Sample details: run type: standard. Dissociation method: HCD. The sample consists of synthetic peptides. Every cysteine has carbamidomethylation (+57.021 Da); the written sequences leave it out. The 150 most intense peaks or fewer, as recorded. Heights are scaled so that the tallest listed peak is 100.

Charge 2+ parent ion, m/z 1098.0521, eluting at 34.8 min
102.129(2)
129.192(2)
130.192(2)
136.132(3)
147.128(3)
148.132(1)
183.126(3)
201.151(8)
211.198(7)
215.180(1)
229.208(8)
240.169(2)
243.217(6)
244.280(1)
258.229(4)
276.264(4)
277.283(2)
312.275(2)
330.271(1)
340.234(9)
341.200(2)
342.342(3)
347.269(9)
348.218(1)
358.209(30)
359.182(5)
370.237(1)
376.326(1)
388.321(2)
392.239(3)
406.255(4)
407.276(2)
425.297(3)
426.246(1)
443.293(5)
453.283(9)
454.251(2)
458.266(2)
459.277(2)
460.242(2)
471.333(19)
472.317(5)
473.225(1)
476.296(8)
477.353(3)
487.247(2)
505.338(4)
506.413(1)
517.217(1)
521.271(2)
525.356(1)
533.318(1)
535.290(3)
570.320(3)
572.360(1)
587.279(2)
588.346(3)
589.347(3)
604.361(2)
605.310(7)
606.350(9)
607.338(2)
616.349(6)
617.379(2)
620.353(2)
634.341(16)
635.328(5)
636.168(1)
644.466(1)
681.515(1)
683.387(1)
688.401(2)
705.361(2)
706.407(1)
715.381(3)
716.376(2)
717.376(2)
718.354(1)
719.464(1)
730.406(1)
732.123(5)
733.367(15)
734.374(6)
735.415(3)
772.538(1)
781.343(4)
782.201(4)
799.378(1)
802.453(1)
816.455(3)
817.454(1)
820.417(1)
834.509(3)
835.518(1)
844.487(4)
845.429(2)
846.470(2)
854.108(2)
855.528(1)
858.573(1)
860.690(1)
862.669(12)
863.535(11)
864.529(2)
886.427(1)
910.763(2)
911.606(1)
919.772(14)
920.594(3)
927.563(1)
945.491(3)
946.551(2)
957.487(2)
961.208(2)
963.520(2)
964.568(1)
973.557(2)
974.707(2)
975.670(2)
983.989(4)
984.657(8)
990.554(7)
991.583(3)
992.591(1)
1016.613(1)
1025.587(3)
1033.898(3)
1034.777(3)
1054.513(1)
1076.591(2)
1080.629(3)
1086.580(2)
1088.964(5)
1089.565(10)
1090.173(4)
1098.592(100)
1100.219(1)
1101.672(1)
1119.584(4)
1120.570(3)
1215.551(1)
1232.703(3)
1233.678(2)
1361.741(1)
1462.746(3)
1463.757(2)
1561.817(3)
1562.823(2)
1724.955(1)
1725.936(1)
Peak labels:
1561.817 → y13
983.989 → y16++
733.367 → b6
1462.746 → b12
587.279 → y5-H2O
734.374 → b6 M+1
1463.757 → b12 M+1
1562.823 → y13 M+1
Proposed peptide: EVELYVTEIEKEKEEAEK, 60%
Observed mass: 2194.090 Da